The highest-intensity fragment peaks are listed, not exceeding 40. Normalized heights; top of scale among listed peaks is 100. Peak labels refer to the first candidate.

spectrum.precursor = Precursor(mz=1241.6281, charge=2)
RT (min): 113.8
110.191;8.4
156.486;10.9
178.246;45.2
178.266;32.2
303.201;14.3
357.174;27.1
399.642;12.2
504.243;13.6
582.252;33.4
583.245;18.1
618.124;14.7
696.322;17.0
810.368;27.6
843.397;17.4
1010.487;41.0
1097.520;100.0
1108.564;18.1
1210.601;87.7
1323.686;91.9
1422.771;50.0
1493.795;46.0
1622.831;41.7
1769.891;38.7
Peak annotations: 810.37 is y(7) | 1010.49 is y(9) | 1097.52 is y(10) | 1210.60 is y(11) | 1323.69 is y(12) | 1422.77 is y(13) | 1493.80 is y(14) | 1622.83 is y(15) | 1769.89 is y(16) | 357.17 is b(3) | 582.25 is b(5)-H2O | 696.32 is b(6)-NH3 | 843.40 is b(7)-NH3 | 504.24 is int NELF
Candidate: ENLNELFEAVLISSLTSGEFNR
Reliability: 90%
Modifications: none | Formula: C109H172N28O38 | Calculated monoisotopic mass: 2481.2387 Da | Error: +1.2 ppm | Explained intensity: 78% | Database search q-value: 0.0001 | Residues the ladder does not order: E1-L3, N4-L6, S14-L15, T16-R22

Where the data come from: Experimental condition: organism: Saccharomyces cerevisiae. Enzyme: trypsin. Fragmentation: HCD.